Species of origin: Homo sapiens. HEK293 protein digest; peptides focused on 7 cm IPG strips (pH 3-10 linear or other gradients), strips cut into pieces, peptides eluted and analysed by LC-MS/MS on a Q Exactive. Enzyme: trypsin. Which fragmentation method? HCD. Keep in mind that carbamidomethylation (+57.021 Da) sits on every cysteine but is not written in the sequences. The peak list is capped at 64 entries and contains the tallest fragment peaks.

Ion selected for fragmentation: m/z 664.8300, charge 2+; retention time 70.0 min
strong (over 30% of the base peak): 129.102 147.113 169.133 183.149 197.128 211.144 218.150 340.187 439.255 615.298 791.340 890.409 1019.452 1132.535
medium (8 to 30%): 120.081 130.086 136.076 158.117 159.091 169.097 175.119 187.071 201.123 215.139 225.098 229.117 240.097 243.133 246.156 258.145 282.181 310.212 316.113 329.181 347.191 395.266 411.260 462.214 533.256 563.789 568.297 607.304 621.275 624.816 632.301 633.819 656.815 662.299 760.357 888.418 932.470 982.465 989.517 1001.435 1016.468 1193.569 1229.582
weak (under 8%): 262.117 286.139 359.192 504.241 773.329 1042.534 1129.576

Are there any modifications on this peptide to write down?
Yes, deamidation on Q6.

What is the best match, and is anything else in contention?
#1 VPLEVQ[Deamidated]EADEAK [99%]

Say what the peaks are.
  129.102 y1-H2O
  130.086 y1-NH3
  147.113 y1
  169.133 a2
  183.149 internal PL-CO
  187.071 internal AD
  197.128 b2
  201.123 y2-NH3
  211.144 internal PL
  215.139 internal LE-CO
  218.150 y2
  229.117 internal EV
  243.133 internal LE
  310.212 b3
  316.113 internal EAD
  329.181 y3-H2O
  340.187 internal PLE
  347.191 y3
  411.260 a4
  439.255 b4
  462.214 y4
  533.256 y5
  568.297 internal PLEVQ[Deamidated]
  615.298 y11++
  662.299 y6
  773.329 y7-H2O
  791.340 y7
  890.409 y8
  982.465 b9
  1001.435 y9-H2O
  1019.452 y9
  1132.535 y10
  1229.582 y11